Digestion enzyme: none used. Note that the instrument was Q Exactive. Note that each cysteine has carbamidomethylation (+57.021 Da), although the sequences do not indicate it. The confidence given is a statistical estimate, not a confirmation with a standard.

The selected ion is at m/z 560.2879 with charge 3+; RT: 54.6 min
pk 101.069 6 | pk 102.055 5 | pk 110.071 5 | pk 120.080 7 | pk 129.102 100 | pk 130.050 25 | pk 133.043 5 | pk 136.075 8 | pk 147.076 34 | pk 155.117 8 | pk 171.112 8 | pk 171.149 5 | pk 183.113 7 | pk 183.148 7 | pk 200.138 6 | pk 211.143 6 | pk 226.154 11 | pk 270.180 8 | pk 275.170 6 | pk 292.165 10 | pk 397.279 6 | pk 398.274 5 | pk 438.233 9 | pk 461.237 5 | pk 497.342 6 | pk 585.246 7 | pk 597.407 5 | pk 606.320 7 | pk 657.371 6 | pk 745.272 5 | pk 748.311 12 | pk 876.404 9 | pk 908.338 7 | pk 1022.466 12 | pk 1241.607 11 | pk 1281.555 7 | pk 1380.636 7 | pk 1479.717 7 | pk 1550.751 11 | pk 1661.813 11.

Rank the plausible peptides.
KAVVVCPKDEDYKQ (confidence 0.99)

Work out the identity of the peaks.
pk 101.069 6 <imm(Q)> | pk 102.055 5 <imm(E)> | pk 110.071 5 <unknown> | pk 120.080 7 <unknown> | pk 129.102 100 <unknown> | pk 130.050 25 <y1-NH3> | pk 133.043 5 <imm(C(cam))> | pk 136.075 8 <imm(Y)> | pk 147.076 34 <y1> | pk 155.117 8 <unknown> | pk 171.112 8 <unknown> | pk 171.149 5 <unknown> | pk 183.113 7 <b2-NH3> | pk 183.148 7 <unknown> | pk 200.138 6 <b2> | pk 211.143 6 <unknown> | pk 226.154 11 <unknown> | pk 270.180 8 <int(AVV)> | pk 275.170 6 <y2> | pk 292.165 10 <unknown> | pk 397.279 6 <unknown> | pk 398.274 5 <b4> | pk 438.233 9 <y3> | pk 461.237 5 <unknown> | pk 497.342 6 <b5> | pk 585.246 7 <int(PKDED)> | pk 597.407 5 <unknown> | pk 606.320 7 <unknown> | pk 657.371 6 <b6> | pk 745.272 5 <unknown> | pk 748.311 12 <int(PKDEDY)> | pk 876.404 9 <unknown> | pk 908.338 7 <unknown> | pk 1022.466 12 <y8> | pk 1241.607 11 <b11> | pk 1281.555 7 <unknown> | pk 1380.636 7 <y11> | pk 1479.717 7 <y12> | pk 1550.751 11 <y13> | pk 1661.813 11 <unknown>.

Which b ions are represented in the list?
b2, b4, b5, b6 and b11.

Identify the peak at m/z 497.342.
Peak m/z 497.342 -> b5: the first 5 residues (KAVVV), charge 1+.